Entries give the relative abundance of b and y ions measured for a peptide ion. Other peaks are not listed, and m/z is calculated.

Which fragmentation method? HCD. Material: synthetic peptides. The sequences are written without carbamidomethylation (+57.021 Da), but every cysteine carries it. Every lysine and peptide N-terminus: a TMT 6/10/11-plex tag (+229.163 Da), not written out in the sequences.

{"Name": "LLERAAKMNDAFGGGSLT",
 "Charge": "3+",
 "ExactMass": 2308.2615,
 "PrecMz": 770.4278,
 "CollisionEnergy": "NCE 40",
 "ions": {"120.07": [393, "y1"], "233.15": [250, "y2"], "343.25": [548, "b1"], "371.24": [107, "b4^2"], "456.34": [226, "b2"], "585.38": [214, "b3"], "620.91": [83, "b7^2"], "741.48": [48, "b4"], "743.45": [143, "b9^2"], "800.97": [1000, "b10^2"], "836.48": [179, "b11^2"], "883.56": [83, "b6"], "910.02": [83, "b12^2"], "938.53": [119, "b13^2"], "967.04": [95, "b14^2"], "995.55": [131, "b15^2"]}}

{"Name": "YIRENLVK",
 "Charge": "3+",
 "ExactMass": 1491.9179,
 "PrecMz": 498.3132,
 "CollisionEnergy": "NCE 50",
 "ions": {"331.71": [80, "b3^2"], "376.28": [740, "y1"], "393.23": [1000, "b1"], "396.23": [30, "b4^2"], "453.26": [100, "b5^2"], "475.34": [340, "y2"], "506.32": [420, "b2"], "588.43": [60, "y3"], "662.42": [10, "b3"], "702.47": [30, "y4"], "831.51": [20, "y5"], "905.50": [50, "b5"]}}

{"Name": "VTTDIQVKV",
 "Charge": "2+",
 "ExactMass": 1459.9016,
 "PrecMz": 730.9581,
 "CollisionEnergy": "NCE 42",
 "ions": {"329.24": [540, "b1"], "430.29": [190, "b2"], "475.34": [490, "y2"], "531.33": [100, "b3"], "574.41": [260, "y3"], "646.36": [1000, "b4"], "672.42": [50, "b8^2"], "702.47": [170, "y4"], "759.45": [220, "b5"], "815.56": [180, "y5"], "887.50": [360, "b6"], "930.58": [60, "y6"], "986.57": [120, "b7"], "1031.63": [40, "y7"], "1132.68": [90, "y8"]}}

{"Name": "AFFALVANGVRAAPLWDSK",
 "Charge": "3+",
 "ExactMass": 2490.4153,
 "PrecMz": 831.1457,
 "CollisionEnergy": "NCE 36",
 "ions": {"301.21": [390, "b1"], "376.28": [340, "y1"], "448.28": [280, "b2"], "463.31": [1000, "y2"], "487.78": [60, "y6^2"], "578.33": [180, "y3"], "595.34": [240, "b3"], "666.38": [310, "b4"], "688.41": [150, "b11^2"], "714.91": [30, "y11^2"], "723.92": [70, "b12^2"], "759.44": [150, "b13^2"], "764.41": [150, "y4"], "771.93": [70, "y12^2"], "779.47": [320, "b5"], "807.97": [140, "b14^2"], "856.99": [140, "y14^2"], "864.51": [70, "b15^2"], "877.50": [70, "y5"], "878.53": [260, "b6"], "913.53": [130, "y15^2"], "949.05": [180, "y16^2"], "949.57": [280, "b7"], "957.55": [60, "b16^2"], "974.55": [430, "y6"], "1015.06": [580, "b17^2"], "1022.58": [200, "y17^2"], "1045.59": [120, "y7"], "1058.58": [60, "b18^2"], "1063.61": [60, "b8"], "1096.11": [260, "y18^2"], "1116.63": [120, "y8"], "1120.64": [60, "b9"], "1219.70": [60, "b10"], "1517.88": [30, "b13"]}}

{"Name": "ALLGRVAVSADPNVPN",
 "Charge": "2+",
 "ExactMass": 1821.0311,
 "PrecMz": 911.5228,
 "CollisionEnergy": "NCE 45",
 "ions": {"133.06": [160, "y1"], "230.11": [1000, "y2"], "301.21": [550, "b1"], "329.18": [40, "y3"], "414.29": [580, "b2"], "505.34": [60, "b8^2"], "527.38": [380, "b3"], "548.86": [140, "b9^2"], "584.40": [180, "b4"], "641.89": [790, "b11^2"], "690.41": [50, "b12^2"], "740.50": [110, "b5"], "747.44": [40, "b13^2"], "839.57": [30, "b6"], "910.60": [70, "b7"], "1009.67": [20, "b8"], "1096.70": [30, "b9"], "1167.74": [20, "b10"], "1282.77": [300, "b11"]}}

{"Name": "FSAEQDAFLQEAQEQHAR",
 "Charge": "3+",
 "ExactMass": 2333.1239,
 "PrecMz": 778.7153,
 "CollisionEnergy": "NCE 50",
 "ions": {"175.12": [510, "y1"], "246.16": [180, "y2"], "377.24": [450, "b1"], "383.21": [120, "y3"], "464.27": [770, "b2"], "511.27": [110, "y4"], "535.31": [1000, "b3"], "640.32": [80, "y5"], "664.35": [790, "b4"], "768.37": [30, "y6"], "792.41": [140, "b5"], "839.41": [120, "y7"], "907.44": [900, "b6"], "978.47": [120, "b7"], "979.45": [50, "y17^2"]}}